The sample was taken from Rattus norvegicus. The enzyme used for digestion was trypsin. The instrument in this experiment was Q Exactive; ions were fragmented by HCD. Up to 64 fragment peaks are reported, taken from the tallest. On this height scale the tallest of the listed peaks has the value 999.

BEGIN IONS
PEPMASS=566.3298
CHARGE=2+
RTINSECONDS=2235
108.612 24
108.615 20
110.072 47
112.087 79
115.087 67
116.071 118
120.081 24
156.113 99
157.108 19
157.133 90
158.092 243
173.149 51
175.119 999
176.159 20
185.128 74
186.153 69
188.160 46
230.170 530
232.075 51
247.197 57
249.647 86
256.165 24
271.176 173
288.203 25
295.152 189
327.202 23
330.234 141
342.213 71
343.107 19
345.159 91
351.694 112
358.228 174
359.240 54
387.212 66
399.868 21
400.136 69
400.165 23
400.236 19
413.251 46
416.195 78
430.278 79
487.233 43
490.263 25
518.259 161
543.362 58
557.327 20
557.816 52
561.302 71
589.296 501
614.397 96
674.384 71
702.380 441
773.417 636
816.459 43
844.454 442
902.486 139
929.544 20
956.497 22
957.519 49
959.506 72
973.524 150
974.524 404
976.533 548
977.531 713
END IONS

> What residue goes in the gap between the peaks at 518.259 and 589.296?
They sit 71.037 apart, and that matches alanine (A) (residue mass 71.037).

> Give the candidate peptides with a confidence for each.
[+229.1629]-QC[+57.0215]ALAALR (secure)

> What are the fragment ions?
y1 = 175.12, y2 = 288.20, y3 = 359.24, y4 = 430.28, y5 = 543.36, y6 = 614.40, b1 = 358.23, b2 = 518.26, b3 = 589.30, b4 = 702.38, b5 = 773.42, b6 = 844.45, y1-H2O = 157.11, y1-NH3 = 158.09, y2-NH3 = 271.18, y3-NH3 = 342.21, y4-NH3 = 413.25, a1 = 330.23, a2 = 490.26, a3 = 561.30, a4 = 674.38, a6 = 816.46, p-H2O++ = 557.33, p-NH3++ = 557.82, int AL-CO = 157.13, int AL = 185.13, int C[+57.0215]A = 232.08, int ALA = 256.17, int ALAA = 327.20, int C[+57.0215]AL = 345.16, int C[+57.0215]ALA = 416.20, immonium R-NH3 = 112.09, tag ion = 230.17

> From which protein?
6-phosphofructo-2-kinase/fructose-2,6-bisphosphatase 3 (Pfkfb3, O35552), residues 101 to 108.

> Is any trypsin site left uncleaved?
The peptide contains none.